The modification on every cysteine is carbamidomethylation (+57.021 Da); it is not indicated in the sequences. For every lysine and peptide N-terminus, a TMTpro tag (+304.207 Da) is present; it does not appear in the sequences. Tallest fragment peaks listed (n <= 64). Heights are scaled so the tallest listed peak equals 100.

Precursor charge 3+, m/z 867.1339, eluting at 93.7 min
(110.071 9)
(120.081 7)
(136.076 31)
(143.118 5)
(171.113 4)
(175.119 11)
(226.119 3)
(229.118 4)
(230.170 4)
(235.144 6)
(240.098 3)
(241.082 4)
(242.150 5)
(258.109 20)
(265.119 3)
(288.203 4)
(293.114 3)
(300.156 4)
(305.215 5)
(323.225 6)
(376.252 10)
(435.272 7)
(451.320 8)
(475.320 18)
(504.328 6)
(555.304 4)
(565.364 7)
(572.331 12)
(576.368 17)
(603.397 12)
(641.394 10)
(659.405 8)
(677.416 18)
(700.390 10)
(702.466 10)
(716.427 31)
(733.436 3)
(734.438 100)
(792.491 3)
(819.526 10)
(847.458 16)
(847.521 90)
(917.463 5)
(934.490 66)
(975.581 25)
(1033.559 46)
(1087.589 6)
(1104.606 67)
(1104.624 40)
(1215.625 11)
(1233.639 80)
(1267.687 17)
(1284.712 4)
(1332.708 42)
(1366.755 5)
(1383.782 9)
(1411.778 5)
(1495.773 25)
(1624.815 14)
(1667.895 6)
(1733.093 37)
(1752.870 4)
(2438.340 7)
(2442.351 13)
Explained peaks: y1 (175.119), y2 (288.203), y3 (435.272), y4 (572.331), y5 (700.390), y6 (847.458), y7 (934.490), y8 (1033.559), y9 (1104.606), y10 (1233.639), y11 (1332.708), y13 (1624.815), y14 (1752.870), b1 (376.252), b2 (475.320), b3 (576.368), b4 (677.416), b5 (734.438), b6 (847.521), b7 (975.581), b8 (1104.624), b9 (1267.687), b10 (1366.755), y4-17 (555.304), y7-17 (917.463), y10-18 (1215.625), b4-18 (659.405), b5-18 (716.427), b8-17 (1087.589), a6 (819.526), GL-28 internal (143.118), GL internal (171.113), VE internal (229.118), QE-18 internal (240.098), LQ internal (242.150), QE internal (258.109), EY-28 internal (265.119), EY internal (293.114), VEA internal (300.156), Imm-H (110.071), Imm-F (120.081), Imm-Y (136.076), tag ion (305.215)
Top candidate: AVTTGLQEYVEAVSFQHFIR (0.99)
Mods: only the fixed ones
Chemical formula: C113[13C]7H184N28[15N]2O34
Monoisotopic mass: 2598.3767 Da
Error: +1.2 ppm
Intensity explained: 83%
Bonds covered: 19 of 19
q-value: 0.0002
Observed mass: 2598.380 Da

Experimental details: Sampled organism(s): Rattus norvegicus. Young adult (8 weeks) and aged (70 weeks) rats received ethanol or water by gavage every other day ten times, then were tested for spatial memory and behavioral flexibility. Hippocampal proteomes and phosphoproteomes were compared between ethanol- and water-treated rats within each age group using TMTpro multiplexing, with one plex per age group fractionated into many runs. Conditions of this sample: material: hippocampus; time: young adult (8 weeks old at start); tmt mix: ethanol gavage and water gavage rats; fraction: 11. For digestion, trypsin was used. The measurements were made on Q Exactive HF.